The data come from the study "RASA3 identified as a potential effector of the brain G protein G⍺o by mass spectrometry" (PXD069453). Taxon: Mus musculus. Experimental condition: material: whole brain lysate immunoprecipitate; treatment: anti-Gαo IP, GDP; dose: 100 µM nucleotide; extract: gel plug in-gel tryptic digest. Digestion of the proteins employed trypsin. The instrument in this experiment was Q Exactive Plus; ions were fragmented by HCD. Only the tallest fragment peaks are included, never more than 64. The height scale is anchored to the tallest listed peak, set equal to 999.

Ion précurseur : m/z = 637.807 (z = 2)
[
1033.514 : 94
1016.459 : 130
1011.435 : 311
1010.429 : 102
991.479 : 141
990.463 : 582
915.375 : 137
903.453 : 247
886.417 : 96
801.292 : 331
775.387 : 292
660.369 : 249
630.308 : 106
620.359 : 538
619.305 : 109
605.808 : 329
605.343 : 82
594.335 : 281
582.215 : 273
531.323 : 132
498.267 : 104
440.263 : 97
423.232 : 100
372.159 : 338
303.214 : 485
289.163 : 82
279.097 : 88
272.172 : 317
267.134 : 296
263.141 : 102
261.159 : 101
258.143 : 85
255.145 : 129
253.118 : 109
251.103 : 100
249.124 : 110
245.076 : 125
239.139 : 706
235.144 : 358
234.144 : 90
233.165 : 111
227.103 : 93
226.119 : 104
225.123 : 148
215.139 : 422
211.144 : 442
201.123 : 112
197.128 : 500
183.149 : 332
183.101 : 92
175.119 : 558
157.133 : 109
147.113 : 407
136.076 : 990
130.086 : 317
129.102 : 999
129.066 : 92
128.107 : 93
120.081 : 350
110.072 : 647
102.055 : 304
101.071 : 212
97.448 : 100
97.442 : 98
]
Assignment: (-17.03)-QLM(+15.99)QDELDRK
Chance of being right: 99%
Modified residues: cyclisation to pyroglutamate on the N-terminus and oxidation on M3 | Elemental formula: C52H87N15O20S | Calculated monoisotopic mass: 1273.5973 Da | Intensity explained: 31% | Backbone bonds with an ion: 7 of 9 | Source protein: Unconventional myosin-Va (Myo5a, Q99104) | Location: 1170-1179 | Species: Mus musculus
Fragment ions: 101.071 -> immonium Q, 102.055 -> immonium E, 129.102 -> y1-18, 130.086 -> y1-17, 147.113 -> y1, 197.128 -> a2, 225.123 -> b2, 303.214 -> y2, 372.159 -> b3, 531.323 -> y4, 605.808 -> precursor-64^2, 660.369 -> y5, 775.387 -> y6, 903.453 -> y7